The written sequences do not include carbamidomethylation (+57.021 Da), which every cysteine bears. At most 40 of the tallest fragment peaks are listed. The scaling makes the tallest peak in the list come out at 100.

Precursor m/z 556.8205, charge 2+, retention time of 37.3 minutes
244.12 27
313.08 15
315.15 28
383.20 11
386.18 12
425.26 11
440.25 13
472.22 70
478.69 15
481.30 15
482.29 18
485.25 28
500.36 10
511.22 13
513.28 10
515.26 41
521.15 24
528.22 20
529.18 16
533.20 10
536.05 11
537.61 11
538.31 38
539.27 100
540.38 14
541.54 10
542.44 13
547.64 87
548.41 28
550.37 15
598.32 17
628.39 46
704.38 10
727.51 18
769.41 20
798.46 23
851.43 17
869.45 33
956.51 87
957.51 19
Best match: GVGGDVLSLAPK (0.99)
Monoisotopic mass: 1111.6237 Da | Mass error: +2.4 ppm | Explained intensity: 51% | Bonds covered: 7 of 11 | Cleavage: one end was not made by the enzyme | Stretches of unproven order: G3-D5, S8-L9, P11-K12
Peak assignments:
y2: 244.12
y3: 315.15
b5: 386.18
y10^2: 478.69
b6: 485.25
y5: 515.26
y11^2: 528.22
parent-H2O^2: 547.64
b7: 598.32
y6: 628.39
y7: 727.51
b9: 798.46
b10-H2O: 851.43
b10: 869.45
y10: 956.51
y10 isotope: 957.51

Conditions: Sample conditions: run type: standard; material: synthetic tryptic peptide pool. Spectra from Orbitrap Fusion ETD, fragmentation method CID. Fragment m/z values are accurate only to about 0.5. The sample consists of synthetic peptides.